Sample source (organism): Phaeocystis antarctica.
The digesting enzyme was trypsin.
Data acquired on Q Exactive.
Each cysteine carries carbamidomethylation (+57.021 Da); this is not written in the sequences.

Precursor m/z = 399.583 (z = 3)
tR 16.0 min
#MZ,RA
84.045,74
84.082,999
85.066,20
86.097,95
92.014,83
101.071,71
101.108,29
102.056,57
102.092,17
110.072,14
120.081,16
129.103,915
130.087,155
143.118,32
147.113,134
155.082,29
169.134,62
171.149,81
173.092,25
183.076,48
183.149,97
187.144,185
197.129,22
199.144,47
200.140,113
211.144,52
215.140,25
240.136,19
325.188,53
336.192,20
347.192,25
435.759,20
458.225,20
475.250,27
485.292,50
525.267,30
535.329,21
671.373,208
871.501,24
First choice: KVVAKPVQAEK
ID confidence: 99%
Modifications: none
Formula: C54H97N15O15
Theoretical neutral mass: 1195.7289 Da
Bonds covered: 6 of 10
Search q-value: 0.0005
Source protein: Large ribosomal subunit protein eL24-related N-terminal domain-containing protein (PANT1444_LOCUS14943, A0A7S0EZX2)
Species: Phaeocystis antarctica
Neutral mass: 1195.727 Da
Residues whose order the peaks leave open: K1-V2, A4-K5, P6-V7, A9-E10
What each peak is: 147.113 = y1, 347.192 = y3, 475.250 = y4, 671.373 = y6, 336.192 = y6++, 435.759 = y8++, 485.292 = y9++, 129.103 = y1-H2O, 130.087 = y1-NH3, 458.225 = y4-NH3, 211.144 = b2-NH3, 101.108 = a1, 84.045 = immonium E-H2O, 84.082 = immonium K-NH3, 101.071 = immonium Q, 102.056 = immonium E